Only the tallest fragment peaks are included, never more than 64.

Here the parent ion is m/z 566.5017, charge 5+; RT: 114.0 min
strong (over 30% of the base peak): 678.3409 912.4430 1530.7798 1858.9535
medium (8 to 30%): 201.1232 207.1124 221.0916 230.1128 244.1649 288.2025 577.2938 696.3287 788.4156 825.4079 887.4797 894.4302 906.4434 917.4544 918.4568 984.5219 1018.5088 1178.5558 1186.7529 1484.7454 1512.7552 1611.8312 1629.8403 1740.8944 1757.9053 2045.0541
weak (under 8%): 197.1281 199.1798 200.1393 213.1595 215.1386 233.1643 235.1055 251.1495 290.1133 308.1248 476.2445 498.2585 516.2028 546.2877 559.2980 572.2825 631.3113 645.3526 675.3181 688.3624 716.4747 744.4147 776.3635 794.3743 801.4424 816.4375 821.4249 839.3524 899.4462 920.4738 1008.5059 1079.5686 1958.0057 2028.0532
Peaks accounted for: 696.3287: y5 | 1178.5558: y9 | 1530.7798: y12 +PVR | 1629.8403: y13 +V | 1757.9053: y14 +Q | 1858.9535: y15 +T | 1958.0057: y16 +V | 2045.0541: y17 +S | 1079.5686: y18^2 +L | 1512.7552: y12-H2O | 1611.8312: y13-H2O | 1740.8944: y14-NH3
Shortlist: {"VGYTHLLSVTQVPVRPFTHTQYER": "90%"}
Modifications: none
Elemental formula: C129H198N36O36
Calculated monoisotopic mass: 2827.4769 Da
Error: -1.7 ppm
Explained intensity: 33%
Backbone bonds with an ion: 9 of 23
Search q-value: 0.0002
Source protein: Dolichyl-diphosphooligosaccharide--protein glycosyltransferase 48 kDa subunit (G4V7R9)
Residues: 372-395
Probable second peptide in the scan: GYSFTTTAER (2+, m/z 566.77): 221.0916: b2 | 308.1248: b3 | 476.2445: y4 | 577.2938: y5 | 678.3409: y6 | 825.4079: y7 | 912.4430: y8

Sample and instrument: The sample is from Schistosoma mansoni. Recorded for this sample: material: male posterior third (back end); time: adult, 45 days after mouse infection; sex: male. enzyme=trypsin.